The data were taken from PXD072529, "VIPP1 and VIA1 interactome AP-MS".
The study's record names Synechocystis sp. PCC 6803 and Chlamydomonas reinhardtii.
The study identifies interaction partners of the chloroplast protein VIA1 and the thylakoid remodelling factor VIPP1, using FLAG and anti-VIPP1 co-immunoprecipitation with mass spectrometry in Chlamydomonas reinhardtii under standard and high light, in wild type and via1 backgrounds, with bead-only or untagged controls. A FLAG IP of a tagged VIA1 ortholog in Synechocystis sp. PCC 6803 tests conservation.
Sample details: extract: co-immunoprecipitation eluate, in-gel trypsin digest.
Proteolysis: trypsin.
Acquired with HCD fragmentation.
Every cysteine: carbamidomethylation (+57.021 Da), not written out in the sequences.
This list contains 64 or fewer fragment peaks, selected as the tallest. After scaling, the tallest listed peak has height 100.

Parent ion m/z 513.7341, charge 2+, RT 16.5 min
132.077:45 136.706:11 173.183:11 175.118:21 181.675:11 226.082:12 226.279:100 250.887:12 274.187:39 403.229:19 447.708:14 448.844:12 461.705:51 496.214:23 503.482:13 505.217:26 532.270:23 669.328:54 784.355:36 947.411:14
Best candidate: NQDHEEVR
Confidence: 99%
Close rivals: -
Modified residues: none; Formula: C40H63N15O17; Mass error: +1.0 ppm; Intensity explained: 45%; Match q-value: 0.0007; Source protein: Splicing factor 3B subunit 3 (CHLRE_08g372800v5, A0A2K3DHC5); Residues the ladder does not order: N1-Q2
Fragment matches: 175.12 is y1, 274.19 is y2, 403.23 is y3, 532.27 is y4, 669.33 is y5, 784.36 is y6, 447.71 is y7-H2O^2, 226.08 is b2-NH3, 505.22 is p-NH3^2